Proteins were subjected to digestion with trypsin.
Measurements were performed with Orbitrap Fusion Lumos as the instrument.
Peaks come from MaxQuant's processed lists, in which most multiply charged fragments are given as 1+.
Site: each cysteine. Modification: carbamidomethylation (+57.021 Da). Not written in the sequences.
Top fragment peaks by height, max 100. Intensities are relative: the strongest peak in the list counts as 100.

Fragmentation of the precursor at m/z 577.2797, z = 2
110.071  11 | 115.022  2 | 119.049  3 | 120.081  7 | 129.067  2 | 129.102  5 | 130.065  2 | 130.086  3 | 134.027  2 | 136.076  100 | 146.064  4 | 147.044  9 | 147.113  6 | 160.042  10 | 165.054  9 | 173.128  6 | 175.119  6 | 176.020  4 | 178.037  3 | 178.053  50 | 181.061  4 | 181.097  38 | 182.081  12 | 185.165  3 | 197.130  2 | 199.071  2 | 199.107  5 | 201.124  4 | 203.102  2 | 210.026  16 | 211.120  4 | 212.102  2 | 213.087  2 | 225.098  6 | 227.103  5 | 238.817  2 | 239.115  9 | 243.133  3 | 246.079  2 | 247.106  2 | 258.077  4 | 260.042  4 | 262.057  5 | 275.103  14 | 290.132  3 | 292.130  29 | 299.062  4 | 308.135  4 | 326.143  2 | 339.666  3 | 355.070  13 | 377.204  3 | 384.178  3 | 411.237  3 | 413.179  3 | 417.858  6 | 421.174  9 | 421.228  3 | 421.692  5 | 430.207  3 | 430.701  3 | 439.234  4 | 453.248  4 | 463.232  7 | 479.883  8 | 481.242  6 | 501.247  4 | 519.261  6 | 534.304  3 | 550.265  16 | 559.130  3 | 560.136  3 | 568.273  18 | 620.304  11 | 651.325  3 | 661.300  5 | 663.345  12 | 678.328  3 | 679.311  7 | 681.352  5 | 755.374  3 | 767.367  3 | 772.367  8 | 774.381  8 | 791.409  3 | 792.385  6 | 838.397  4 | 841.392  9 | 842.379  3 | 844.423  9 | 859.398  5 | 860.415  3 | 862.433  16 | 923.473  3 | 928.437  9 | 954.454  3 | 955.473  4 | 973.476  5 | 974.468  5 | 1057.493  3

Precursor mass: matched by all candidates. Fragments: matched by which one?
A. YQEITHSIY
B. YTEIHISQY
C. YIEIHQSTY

A fits best. Matches among the b and y ions: 9 for A, 2 for B and 1 for C.

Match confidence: 99%
Assigned peaks: 110.071 is immonium H, 136.076 is immonium Y, 182.081 is y1, 275.103 is b2-NH3, 292.130 is b2, 421.174 is b3, 421.692 is b7-NH3++, 430.207 is b7++, 439.234 is int(ITHS), 481.242 is int(EITH), 501.247 is y4-H2O, 519.261 is y4, 568.273 is p-H2O++, 620.304 is y5, 772.367 is b6, 841.392 is b7-H2O, 842.379 is b7-NH3, 844.423 is y7-H2O, 859.398 is b7, 862.433 is y7, 973.476 is y8-NH3